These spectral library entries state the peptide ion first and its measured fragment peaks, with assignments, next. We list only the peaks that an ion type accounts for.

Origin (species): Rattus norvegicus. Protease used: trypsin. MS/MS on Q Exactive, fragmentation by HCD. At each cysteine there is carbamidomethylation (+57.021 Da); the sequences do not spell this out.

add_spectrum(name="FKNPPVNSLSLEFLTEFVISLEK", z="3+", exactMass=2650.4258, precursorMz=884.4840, mz_array=[147.113, 173.129, 197.130, 201.124, 203.103, 215.139, 231.098, 233.165, 243.134, 258.145, 261.158, 276.174, 277.118, 294.182, 330.167, 378.168, 389.240, 390.209, 408.224, 476.271, 477.236, 589.356, 590.332, 608.344, 688.425, 835.494, 919.491, 964.533, 997.545, 1065.583, 1178.665, 1180.641, 1197.661, 1325.733, 1454.778, 1473.782, 1654.879], intensity_array=[12, 14, 5, 23, 6, 7, 10, 10, 10, 10, 6, 28, 11, 7, 10, 12, 8, 25, 9, 50, 13, 33, 16, 5, 22, 49, 10, 36, 7, 100, 33, 15, 7, 32, 15, 6, 10], label=["y1", "internal-SL-CO", "internal-PV", "internal-SL", "internal-TE-CO", "internal-LT", "internal-TE", "internal-FL-CO", "internal-LE", "y2-H2O", "internal-FL", "b2", "internal-EF", "internal-PPV", "internal-SLE", "internal-TEF", "y3", "b3", "internal-NPPV", "y4", "internal-SLEF", "y5", "b11-H2O^2", "internal-PPVNSL", "y6", "y7", "y16-NH3^2", "y8", "b9", "y9", "y10", "b11-NH3", "b11", "y11", "y12", "b13", "y14"])
Conf.: 99%

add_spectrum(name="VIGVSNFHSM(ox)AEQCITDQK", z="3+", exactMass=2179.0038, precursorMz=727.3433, mz_array=[147.112, 185.165, 187.145, 197.127, 213.160, 215.139, 257.161, 258.145, 270.181, 275.171, 390.197, 491.246, 604.323, 764.354, 906.383, 952.435, 984.435, 1092.480, 1326.557], intensity_array=[6, 100, 13, 5, 28, 10, 10, 19, 16, 23, 9, 18, 5, 6, 6, 13, 19, 7, 9], label=["y1", "a2", "internal-IT-CO", "internal-IT-H2O", "b2", "internal-IT", "y2-H2O", "y2-NH3", "b3", "y2", "y3", "y4", "y5", "y6", "y15^2", "y17-CH4SO^2", "y17^2", "y9", "y11"])
Conf.: 99%